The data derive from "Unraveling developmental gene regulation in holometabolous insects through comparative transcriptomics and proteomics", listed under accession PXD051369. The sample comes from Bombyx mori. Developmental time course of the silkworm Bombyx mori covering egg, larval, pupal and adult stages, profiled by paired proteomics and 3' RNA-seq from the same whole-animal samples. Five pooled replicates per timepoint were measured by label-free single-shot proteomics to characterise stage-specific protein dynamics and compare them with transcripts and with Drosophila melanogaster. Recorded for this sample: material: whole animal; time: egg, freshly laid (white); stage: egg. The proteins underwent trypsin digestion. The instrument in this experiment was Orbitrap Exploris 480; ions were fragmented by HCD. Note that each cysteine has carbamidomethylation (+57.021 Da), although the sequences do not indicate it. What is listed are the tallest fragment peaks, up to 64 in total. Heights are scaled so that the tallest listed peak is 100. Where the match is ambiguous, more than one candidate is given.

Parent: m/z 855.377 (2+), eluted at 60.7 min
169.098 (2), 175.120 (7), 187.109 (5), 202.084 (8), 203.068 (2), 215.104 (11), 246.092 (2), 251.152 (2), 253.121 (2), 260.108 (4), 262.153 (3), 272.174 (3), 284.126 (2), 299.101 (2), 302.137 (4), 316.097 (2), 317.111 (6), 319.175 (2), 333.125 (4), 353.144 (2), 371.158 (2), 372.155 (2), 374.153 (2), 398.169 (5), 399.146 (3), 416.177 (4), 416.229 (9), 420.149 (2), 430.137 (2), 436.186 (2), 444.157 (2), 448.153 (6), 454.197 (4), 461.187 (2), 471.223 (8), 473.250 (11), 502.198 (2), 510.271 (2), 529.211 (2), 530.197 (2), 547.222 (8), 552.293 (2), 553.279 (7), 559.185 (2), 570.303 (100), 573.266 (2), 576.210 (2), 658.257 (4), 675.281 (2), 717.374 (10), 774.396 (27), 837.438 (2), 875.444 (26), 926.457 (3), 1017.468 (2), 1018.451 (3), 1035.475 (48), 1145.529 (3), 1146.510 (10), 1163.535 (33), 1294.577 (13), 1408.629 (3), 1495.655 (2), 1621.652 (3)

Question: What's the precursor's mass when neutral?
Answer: Taking the proton mass 1.00728 off the m/z and then multiplying by 2 gives 1708.739 Da.

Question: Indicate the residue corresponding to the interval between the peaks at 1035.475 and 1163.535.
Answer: The difference is 128.060, which corresponds to glutamine (Q), residue mass 128.059.

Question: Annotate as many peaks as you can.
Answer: 175.120 is y1 +R | 262.153 is y2 +S | 319.175 is y3 +G | 416.229 is y4 +P | 473.250 is y5 +G | 570.303 is y6 +P | 717.374 is y7 +F | 774.396 is y8 +G | 875.444 is y9 +T | 1035.475 is y10 +C | 1163.535 is y11 +Q | 1294.577 is y12 +M | 1408.629 is y13 +N | 1495.655 is y14 +S | 215.104 is b2 +VD | 302.137 is b3 +S | 416.177 is b4 +N | 547.222 is b5 +M | 675.281 is b6 +Q | 552.293 is y6-H2O | 553.279 is y6-NH3 | 1017.468 is y10-H2O | 1018.451 is y10-NH3 | 1145.529 is y11-H2O | 1146.510 is y11-NH3 | 573.266 is y11-H2O 2+ | 284.126 is b3-H2O | 398.169 is b4-H2O | 529.211 is b5-H2O | 530.197 is b5-NH3 | 658.257 is b6-NH3 | 187.109 is a2 | 202.084 is int SN | 203.068 is int DS | 246.092 is int NM | 260.108 is int MQ | 299.101 is int DSN-H2O | 317.111 is int DSN | 333.125 is int SNM | 374.153 is int NMQ | 448.153 is int DSNM | 461.187 is int SNMQ

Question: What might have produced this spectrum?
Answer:
  VDSNMQCTGFPGPGSR - firm

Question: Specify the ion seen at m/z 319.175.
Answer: The ion y3 gives the peak at m/z 319.175; it corresponds to the last 3 residues (GSR), charge 1+.

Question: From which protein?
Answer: Counting factor associated protein D (A0A8R2HQW9), residues 225 to 240; it is shared, with other genes numbering 1.